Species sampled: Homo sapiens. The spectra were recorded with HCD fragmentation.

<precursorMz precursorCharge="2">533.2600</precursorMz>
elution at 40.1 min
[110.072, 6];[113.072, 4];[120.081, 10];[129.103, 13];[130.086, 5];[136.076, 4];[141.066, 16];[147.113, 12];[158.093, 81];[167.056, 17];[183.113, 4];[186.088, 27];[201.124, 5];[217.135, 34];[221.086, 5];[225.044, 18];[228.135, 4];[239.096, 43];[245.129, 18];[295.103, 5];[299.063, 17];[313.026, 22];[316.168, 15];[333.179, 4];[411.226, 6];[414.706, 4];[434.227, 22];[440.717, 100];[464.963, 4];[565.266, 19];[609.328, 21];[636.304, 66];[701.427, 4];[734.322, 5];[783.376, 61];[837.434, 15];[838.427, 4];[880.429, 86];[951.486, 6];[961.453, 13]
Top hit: NAPFAMTGEK
How sure: 90%
Competing matches: none
Formula: C46H72N12O15S | Calculated monoisotopic mass: 1064.4961 Da | Matched intensity: 70% | Bond coverage: 7 of 9
Explained peaks: 120.081 Imm-F | 129.103 y1-H2O | 130.086 y1-NH3 | 147.113 y1 | 158.093 a2 | 186.088 b2 | 217.135 internal PF-CO | 245.129 internal PF | 316.168 internal APF | 333.179 y3 | 434.227 y4 | 440.717 y8 2+ | 565.266 y5 | 636.304 y6 | 783.376 y7 | 880.429 y8